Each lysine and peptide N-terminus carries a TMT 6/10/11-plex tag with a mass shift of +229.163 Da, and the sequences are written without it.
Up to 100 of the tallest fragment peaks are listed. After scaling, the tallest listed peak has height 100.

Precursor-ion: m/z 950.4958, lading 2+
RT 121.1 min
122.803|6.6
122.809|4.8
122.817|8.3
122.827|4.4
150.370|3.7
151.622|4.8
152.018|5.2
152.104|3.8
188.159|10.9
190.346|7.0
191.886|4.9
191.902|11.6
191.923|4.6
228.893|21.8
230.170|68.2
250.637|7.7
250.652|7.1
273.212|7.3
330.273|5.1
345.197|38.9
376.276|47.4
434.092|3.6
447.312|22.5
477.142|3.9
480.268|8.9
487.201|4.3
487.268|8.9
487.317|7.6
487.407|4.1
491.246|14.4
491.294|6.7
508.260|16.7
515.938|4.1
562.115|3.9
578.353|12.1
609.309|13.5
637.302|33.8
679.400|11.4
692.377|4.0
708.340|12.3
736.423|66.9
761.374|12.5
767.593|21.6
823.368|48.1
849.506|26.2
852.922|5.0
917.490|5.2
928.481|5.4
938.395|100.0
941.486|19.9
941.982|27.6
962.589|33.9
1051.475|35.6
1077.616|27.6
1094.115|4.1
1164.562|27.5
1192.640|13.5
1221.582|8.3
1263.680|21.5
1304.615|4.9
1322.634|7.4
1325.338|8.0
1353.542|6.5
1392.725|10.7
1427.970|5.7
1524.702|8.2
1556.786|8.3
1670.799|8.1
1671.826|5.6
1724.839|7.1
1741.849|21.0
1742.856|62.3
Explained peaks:
- y1 +K, 376.28
- y2 +A, 447.31
- y3 +M, 578.35
- y4 +T, 679.40
- y5 +G, 736.42
- y6 +I, 849.51
- y7 +I, 962.59
- y8 +D, 1077.62
- y9 +D, 1192.64
- y10 +A, 1263.68
- y11 +E, 1392.73
- b1 +D, 345.20
- b2 +Y, 508.26
- b3 +E, 637.30
- b4 +A, 708.34
- b5 +D, 823.37
- b6 +D, 938.40
- b7 +I, 1051.48
- b8 +I, 1164.56
- b9 +G, 1221.58
- b10 +T, 1322.63
- b12 +MA, 1524.70
- b10-H2O, 1304.62
- a2, 480.27
- a3, 609.31
- p-H2O^2+, 941.49
- p-NH3^2+, 941.98
- tag ion, 230.17
Putative IDs:
* DYEADDIIGTMAK [99%]
Formula: C77[13C]8H136N16[15N]2O28S; Mass error: +3.6 ppm; Bonds covered: 12 of 12; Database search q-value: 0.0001; Measured neutral mass: 1898.977 Da

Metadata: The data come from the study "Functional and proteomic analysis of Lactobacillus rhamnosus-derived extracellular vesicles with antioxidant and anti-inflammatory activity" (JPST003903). The sample is from Lacticaseibacillus rhamnosus. The sample: strain: BS-Pro-8 (KCTC 15876BP); material: bacterial vesicles (extracellular vesicles and cell-derived vesicles, pooled); method: TMT 6-plex, nano-LC C18, Orbitrap Exploris 480; tmt channels: extracellular vesicles and cell-derived vesicles. Protein cleavage by trypsin. Which fragmentation method? HCD.